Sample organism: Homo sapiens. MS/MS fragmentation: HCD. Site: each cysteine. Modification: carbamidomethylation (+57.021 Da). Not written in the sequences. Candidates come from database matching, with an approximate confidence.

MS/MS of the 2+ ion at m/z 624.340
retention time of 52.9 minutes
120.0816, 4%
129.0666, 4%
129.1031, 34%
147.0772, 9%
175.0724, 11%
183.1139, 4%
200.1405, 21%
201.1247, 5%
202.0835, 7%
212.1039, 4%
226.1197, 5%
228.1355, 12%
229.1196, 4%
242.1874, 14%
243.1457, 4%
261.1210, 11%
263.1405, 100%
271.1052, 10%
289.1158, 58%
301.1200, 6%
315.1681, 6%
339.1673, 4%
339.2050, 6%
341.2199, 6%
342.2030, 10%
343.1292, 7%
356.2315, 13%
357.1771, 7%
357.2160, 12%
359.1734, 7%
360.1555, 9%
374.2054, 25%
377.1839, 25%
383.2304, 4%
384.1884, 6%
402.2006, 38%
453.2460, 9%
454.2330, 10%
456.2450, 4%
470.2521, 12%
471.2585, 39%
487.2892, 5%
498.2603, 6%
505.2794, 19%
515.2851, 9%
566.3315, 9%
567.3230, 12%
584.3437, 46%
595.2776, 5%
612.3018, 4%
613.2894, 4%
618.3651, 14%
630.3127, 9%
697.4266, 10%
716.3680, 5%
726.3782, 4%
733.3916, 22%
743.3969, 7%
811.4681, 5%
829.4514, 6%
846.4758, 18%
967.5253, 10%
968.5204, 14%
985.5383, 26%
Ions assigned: y2 +PF (263.1405); y3 +N (377.1839); y4 +K (505.2794); y5 +L (618.3651); y6 +D (733.3916); y7 +L (846.4758); b2 +SS (175.0724); b3 +N (289.1158); b4 +L (402.2006); b5 +L (515.2851); b6 +D (630.3127); b7 +L (743.3969); b9 +KN (985.5383); y3-18 (359.1734); y3-17 (360.1555); y6-17 (716.3680); y7-17 (829.4514); b3-18 (271.1052); b4-18 (384.1884); b5-17 (498.2603); b6-18 (612.3018); b6-17 (613.2894); b9-18 (967.5253); a2 (147.0772); a3 (261.1210); a4 (374.2054); a5 (487.2892); internal-NL-28 (200.1405); internal-LD-28 (201.1247); internal-SN (202.0835); internal-NP (212.1039); internal-NL (228.1355); internal-LD (229.1196); internal-LK (242.1874); internal-KN (243.1457); internal-SNL (315.1681); internal-NLL (341.2199); internal-LLD (342.2030); internal-LKN (356.2315); internal-DLK (357.2160); internal-NLLD (456.2450); internal-DLKN (471.2585); immonium F (120.0816)
Putative IDs:
1. SSNLLDLKNPF	secure, 99%
Molecular formula: C56H90N14O18 | Share of listed intensity explained: 75% | Backbone bonds with an ion: 8 of 10 | From protein: Histone-arginine methyltransferase CARM1 (CARM1, Q86X55) | Residues the ladder does not order: P10-F11